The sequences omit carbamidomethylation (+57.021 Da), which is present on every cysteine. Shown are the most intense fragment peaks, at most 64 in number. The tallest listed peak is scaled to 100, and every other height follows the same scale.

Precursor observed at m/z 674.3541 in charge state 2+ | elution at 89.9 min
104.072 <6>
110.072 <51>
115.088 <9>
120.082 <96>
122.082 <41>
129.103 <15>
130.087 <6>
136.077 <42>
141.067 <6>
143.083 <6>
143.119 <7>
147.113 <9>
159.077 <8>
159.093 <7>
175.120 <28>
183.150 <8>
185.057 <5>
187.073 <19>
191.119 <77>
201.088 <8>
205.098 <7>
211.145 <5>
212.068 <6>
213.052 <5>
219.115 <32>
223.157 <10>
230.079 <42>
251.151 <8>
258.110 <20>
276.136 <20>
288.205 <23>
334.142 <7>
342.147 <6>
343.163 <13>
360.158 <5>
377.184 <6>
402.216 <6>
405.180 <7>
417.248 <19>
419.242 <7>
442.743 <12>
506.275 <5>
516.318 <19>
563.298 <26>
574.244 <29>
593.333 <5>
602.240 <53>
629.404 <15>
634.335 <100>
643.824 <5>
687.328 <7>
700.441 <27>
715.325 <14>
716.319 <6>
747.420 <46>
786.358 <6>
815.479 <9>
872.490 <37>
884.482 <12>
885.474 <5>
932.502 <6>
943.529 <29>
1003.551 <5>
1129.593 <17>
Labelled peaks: 175.120 -> y1 +R; 288.205 -> y2 +L; 417.248 -> y3 +E; 516.318 -> y4 +V; 629.404 -> y5 +L; 700.441 -> y6 +A; 872.490 -> y8 +GD; 943.529 -> y9 +A; 1129.593 -> y11 +GE; 219.115 -> b2 +AF; 276.136 -> b3 +G; 405.180 -> b4 +E; 191.119 -> a2; 377.184 -> a4; 258.110 -> int(GEA); 334.142 -> int(FGE); 120.082 -> Imm-F
Peptide: AFGEAGDALVELR, 99%
Elemental formula: C59H94N16O20
Explained intensity: 40%
Observed mass: 1346.694 Da

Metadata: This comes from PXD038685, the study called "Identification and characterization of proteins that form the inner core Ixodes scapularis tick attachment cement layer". Species listed for the study: Ixodes scapularis and Oryctolagus cuniculus. Experimental condition: extract: urea protein extract, trypsin digest. The protease used was trypsin. The measurements were made on Q Exactive HF.